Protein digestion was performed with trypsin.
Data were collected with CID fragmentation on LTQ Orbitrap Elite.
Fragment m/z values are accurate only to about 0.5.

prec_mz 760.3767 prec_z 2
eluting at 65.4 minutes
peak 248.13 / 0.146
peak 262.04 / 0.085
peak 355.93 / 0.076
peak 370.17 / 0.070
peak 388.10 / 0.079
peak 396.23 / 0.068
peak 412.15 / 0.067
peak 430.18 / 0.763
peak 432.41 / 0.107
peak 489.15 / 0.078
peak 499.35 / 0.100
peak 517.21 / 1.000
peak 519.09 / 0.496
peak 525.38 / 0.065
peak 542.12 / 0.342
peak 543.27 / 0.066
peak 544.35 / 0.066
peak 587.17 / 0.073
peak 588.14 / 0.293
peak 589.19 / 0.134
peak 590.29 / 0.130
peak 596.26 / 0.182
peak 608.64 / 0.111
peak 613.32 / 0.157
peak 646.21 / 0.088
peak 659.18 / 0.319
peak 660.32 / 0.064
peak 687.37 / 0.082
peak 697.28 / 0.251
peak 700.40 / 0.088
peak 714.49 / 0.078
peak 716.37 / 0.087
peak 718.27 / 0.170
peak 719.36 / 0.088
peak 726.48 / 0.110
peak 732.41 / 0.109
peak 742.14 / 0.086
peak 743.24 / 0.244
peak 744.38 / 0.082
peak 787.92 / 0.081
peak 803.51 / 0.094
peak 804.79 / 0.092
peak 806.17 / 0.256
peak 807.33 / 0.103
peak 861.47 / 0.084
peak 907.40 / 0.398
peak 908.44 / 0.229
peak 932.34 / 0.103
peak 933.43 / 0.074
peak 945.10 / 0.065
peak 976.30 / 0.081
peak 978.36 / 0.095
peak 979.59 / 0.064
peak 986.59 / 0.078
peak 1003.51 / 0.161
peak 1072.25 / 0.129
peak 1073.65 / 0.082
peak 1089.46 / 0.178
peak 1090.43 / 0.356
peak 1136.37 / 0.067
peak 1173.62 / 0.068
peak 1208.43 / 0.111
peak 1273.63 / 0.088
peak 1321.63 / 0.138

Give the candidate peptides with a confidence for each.
AQLNDATFAASPEGK
Posterior probability: 99%

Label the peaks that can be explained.
| m/z | ion |
|---|---|
| 517.21 | y5 |
| 430.18 | y4 |
| 907.40 | y9 |
| 1090.43 | b11 |
| 542.12 | b5 |
| 659.18 | y7 |
| 588.14 | y6 |
| 806.17 | y8 |
| 697.28 | b7-NH3 |
| 908.44 | y9 isotope |
| 596.26 | b6-NH3 |
| 1003.51 | b10 |
| 613.32 | b6 |
| 589.19 | y6 isotope |
| 807.33 | y8 isotope |
| 932.34 | b9 |
| 978.36 | y10 |
| 861.47 | b8 |
| 714.49 | b7 |
| 933.43 | b9 isotope |
| 412.15 | y4-H2O |
| 543.27 | b5 isotope |
| 525.38 | b5-NH3 |
| 660.32 | y7 isotope |

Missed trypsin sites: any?
No site was missed.

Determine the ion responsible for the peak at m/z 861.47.
The identity of the m/z 861.47 peak is b8: the first 8 residues (AQLNDATF), charge 1+.

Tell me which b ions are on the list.
b5, b6, b7, b8, b9, b10 and b11.

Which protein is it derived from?
Bacteriophage adsorption protein A (nfrA, P31600), residues 171 to 185.